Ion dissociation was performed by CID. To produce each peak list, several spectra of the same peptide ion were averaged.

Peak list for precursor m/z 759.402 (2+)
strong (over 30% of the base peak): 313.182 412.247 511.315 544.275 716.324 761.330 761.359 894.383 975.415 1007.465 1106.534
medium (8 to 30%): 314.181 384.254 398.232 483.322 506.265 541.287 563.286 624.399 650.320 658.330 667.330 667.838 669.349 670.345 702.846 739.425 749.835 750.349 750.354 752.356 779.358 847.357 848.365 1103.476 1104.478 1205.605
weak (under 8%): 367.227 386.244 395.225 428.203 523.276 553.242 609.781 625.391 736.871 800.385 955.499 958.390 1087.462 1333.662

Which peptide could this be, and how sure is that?
IAQVVIDESGPYAR, very strong, 99%

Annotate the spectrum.
ion	m/z
y4	506.265
y5 +G	563.286
y6 +S	650.320
y7 +E	779.358
y8 +D	894.383
y9 +I	1007.465
y10 +V	1106.534
y11 +V	1205.605
y12 +Q	1333.662
y12²⁺	667.330
y13²⁺ +A	702.846
b3 +IAQ	313.182
b4 +V	412.247
b5 +V	511.315
b6 +I	624.399
b7 +D	739.425
b9 +ES	955.499
y12-H2O²⁺	658.330
b4-NH3	395.225
a4	384.254
a5	483.322
internal-AQVV	398.232
b3 13C	314.181
y12²⁺ 13C	667.838

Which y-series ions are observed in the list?
y4, y5, y6, y7, y8, y9, y10, y11, y12 and y13.

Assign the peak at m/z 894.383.
Ion y8 is the peak at m/z 894.383: the last 8 residues (DESGPYAR), charge 1+.